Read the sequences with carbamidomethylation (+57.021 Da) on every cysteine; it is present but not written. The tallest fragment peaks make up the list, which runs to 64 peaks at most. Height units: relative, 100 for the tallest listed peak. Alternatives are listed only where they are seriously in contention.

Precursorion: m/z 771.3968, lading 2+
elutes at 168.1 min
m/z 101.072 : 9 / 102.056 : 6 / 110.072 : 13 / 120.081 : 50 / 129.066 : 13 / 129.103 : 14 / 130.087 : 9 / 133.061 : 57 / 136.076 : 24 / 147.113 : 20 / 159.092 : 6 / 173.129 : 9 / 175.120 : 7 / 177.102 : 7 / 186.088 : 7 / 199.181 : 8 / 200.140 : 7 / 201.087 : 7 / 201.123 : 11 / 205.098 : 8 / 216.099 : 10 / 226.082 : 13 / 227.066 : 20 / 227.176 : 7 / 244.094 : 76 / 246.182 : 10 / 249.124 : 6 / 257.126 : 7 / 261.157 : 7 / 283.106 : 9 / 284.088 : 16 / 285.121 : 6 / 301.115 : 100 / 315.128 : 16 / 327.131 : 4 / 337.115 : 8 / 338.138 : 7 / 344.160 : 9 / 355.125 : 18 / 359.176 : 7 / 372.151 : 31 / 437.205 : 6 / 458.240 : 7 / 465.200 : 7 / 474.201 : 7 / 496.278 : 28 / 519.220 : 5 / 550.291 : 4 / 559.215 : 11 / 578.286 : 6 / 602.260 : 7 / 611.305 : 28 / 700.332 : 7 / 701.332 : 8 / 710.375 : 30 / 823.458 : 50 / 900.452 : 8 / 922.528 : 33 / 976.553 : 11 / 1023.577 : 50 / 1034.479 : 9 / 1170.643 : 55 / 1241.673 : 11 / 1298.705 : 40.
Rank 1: DQGAFTVLVDSYVK, probability 0.99
Mods: none
Molecular formula: C70H108N16O23
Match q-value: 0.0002
Source protein: Isoleucine--tRNA ligase, cytoplasmic (IARS, A0A8V1AAK5)
Position in protein: 317-330
Organism: Gallus gallus
Precursor neutral mass: 1540.779 Da
Residues whose order the peaks leave open: D1-Q2, S11-Y12
Marked peaks:
m/z 101.072 : 9 [imm. Q] / 102.056 : 6 [?] / 110.072 : 13 [?] / 120.081 : 50 [imm. F] / 129.066 : 13 [GA internal] / 129.103 : 14 [y1-H2O] / 130.087 : 9 [y1-NH3] / 133.061 : 57 [?] / 136.076 : 24 [imm. Y] / 147.113 : 20 [y1] / 159.092 : 6 [?] / 173.129 : 9 [TV-CO internal] / 175.120 : 7 [?] / 177.102 : 7 [?] / 186.088 : 7 [QG internal] / 199.181 : 8 [?] / 200.140 : 7 [?] / 201.087 : 7 [?] / 201.123 : 11 [TV internal] / 205.098 : 8 [?] / 216.099 : 10 [a2] / 226.082 : 13 [b2-H2O] / 227.066 : 20 [b2-NH3] / 227.176 : 7 [?] / 244.094 : 76 [b2] / 246.182 : 10 [y2] / 249.124 : 6 [FT internal] / 257.126 : 7 [QGA internal] / 261.157 : 7 [?] / 283.106 : 9 [b3-H2O] / 284.088 : 16 [b3-NH3] / 285.121 : 6 [?] / 301.115 : 100 [b3] / 315.128 : 16 [?] / 327.131 : 4 [?] / 337.115 : 8 [?] / 338.138 : 7 [?] / 344.160 : 9 [a4] / 355.125 : 18 [b4-NH3] / 359.176 : 7 [?] / 372.151 : 31 [b4] / 437.205 : 6 [?] / 458.240 : 7 [?] / 465.200 : 7 [VDSY internal] / 474.201 : 7 [?] / 496.278 : 28 [y4] / 519.220 : 5 [b5] / 550.291 : 4 [?] / 559.215 : 11 [?] / 578.286 : 6 [?] / 602.260 : 7 [b6-H2O] / 611.305 : 28 [y5] / 700.332 : 7 [?] / 701.332 : 8 [b7-H2O] / 710.375 : 30 [y6] / 823.458 : 50 [y7] / 900.452 : 8 [?] / 922.528 : 33 [y8] / 976.553 : 11 [?] / 1023.577 : 50 [y9] / 1034.479 : 9 [?] / 1170.643 : 55 [y10] / 1241.673 : 11 [y11] / 1298.705 : 40 [y12].

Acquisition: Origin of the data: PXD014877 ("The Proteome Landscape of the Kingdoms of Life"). Recorded for this sample: organism: Gallus gallus; fraction: high-pH fraction 7. Digestion: trypsin. Precursors were fragmented using HCD; instrument: Q Exactive.